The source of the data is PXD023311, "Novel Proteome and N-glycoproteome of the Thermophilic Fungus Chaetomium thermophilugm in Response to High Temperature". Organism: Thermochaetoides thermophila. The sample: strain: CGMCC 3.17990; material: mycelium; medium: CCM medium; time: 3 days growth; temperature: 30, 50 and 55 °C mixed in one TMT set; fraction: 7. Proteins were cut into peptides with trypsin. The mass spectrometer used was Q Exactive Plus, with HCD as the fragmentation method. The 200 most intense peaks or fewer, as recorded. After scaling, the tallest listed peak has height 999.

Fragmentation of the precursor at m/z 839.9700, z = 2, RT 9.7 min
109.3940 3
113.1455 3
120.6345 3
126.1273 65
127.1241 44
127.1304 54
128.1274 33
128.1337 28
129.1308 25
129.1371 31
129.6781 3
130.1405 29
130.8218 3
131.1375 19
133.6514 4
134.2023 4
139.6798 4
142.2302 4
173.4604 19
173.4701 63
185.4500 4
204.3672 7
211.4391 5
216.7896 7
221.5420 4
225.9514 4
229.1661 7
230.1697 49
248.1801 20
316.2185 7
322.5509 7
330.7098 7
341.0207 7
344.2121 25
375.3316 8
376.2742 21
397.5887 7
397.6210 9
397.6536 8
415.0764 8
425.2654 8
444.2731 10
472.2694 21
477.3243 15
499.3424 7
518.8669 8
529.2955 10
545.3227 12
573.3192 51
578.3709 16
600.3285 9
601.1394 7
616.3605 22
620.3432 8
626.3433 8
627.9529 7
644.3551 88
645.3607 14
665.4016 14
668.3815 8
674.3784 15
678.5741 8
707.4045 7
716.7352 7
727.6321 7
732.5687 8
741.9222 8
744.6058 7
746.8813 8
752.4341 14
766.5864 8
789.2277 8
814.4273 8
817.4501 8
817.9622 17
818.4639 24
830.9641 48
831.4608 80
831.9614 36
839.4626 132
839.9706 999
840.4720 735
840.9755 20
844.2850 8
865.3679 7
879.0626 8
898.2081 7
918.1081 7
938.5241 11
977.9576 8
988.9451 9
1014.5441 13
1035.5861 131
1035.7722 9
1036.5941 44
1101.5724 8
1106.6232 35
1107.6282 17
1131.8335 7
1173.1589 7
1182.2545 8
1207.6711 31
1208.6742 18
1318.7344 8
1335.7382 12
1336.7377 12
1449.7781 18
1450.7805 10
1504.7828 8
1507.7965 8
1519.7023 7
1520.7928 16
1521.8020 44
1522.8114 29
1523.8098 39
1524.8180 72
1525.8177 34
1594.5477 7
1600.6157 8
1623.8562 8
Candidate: [TMT6plex]-NQTAPVSSSTTK[TMT6plex] - 0.99
Modified residues: a TMT 6/10/11-plex tag on the N-terminus and a TMT 6/10/11-plex tag on K12
Formula: C65[13C]8H125N17[15N]2O25
Monoisotopic mass: 1677.9303 Da
Intensity explained: 75%
Bond coverage: 9 of 11
Precursor neutral mass: 1677.925 Da
Stretches of unproven order: P5-S7
Interpreted peaks:
376.2742	y1
477.3243	y2
578.3709	y3
665.4016	y4
752.4341	y5
1035.5861	y8
1106.6232	y9
1207.6711	y10
1335.7382	y11
344.2121	b1
472.2694	b2
573.3192	b3
644.3551	b4
1014.5441	b8
1101.5724	b9
626.3433	b4-H2O
316.2185	a1
444.2731	a2
545.3227	a3
616.3605	a4
830.9641	precursor-H2O++
831.4608	precursor-NH3++
839.9706	precursor++
230.1697	cleaved tag
126.1273	reporter ion
127.1241	reporter ion
127.1304	reporter ion
128.1274	reporter ion
128.1337	reporter ion
129.1308	reporter ion
129.1371	reporter ion
130.1405	reporter ion
131.1375	reporter ion
645.3607	b4 13C
831.9614	precursor-NH3++ 13C
840.4720	precursor++ 13C
840.9755	precursor++ 13C2
1036.5941	y8 13C
1107.6282	y9 13C
1208.6742	y10 13C
1336.7377	y11 13C